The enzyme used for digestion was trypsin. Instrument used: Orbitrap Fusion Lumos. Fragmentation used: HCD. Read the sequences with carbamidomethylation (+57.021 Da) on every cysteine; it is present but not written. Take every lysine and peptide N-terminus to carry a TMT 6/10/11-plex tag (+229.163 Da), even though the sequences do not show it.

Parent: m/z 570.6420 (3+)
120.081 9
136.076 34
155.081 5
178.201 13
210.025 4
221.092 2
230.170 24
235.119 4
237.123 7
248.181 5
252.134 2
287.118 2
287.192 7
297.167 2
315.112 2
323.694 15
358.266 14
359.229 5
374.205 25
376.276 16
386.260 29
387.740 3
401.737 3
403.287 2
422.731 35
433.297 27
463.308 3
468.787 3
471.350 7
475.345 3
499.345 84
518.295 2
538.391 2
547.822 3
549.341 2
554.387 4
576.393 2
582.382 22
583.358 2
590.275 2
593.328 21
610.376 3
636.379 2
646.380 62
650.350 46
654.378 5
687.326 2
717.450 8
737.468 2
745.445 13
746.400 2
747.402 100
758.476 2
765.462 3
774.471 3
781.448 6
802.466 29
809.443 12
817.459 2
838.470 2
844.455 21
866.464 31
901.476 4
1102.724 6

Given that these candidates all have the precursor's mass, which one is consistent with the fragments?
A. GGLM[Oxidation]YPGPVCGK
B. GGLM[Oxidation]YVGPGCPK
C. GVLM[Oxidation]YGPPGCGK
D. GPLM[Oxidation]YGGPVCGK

Choice C, GVLM[Oxidation]YGPPGCGK.

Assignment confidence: very high
What each peak is: 376.276 y(1), 433.297 y(2), 593.328 y(3), 297.167 y(3)++, 650.350 y(4), 747.402 y(5), 374.205 y(5)++, 844.455 y(6), 422.731 y(6)++, 901.476 y(7), 287.192 b(1), 386.260 b(2), 499.345 b(3), 646.380 b(4), 809.443 b(5), 866.464 b(6), 582.382 b(4)-CH4SO, 745.445 b(5)-CH4SO, 802.466 b(6)-CH4SO, 358.266 a(2), 471.350 a(3), 781.448 a(5), 838.470 a(6), 155.081 int GP, 221.092 int YG, 252.134 int GPP, 315.112 int PGC, 136.076 imm Y, 230.170 cleaved tag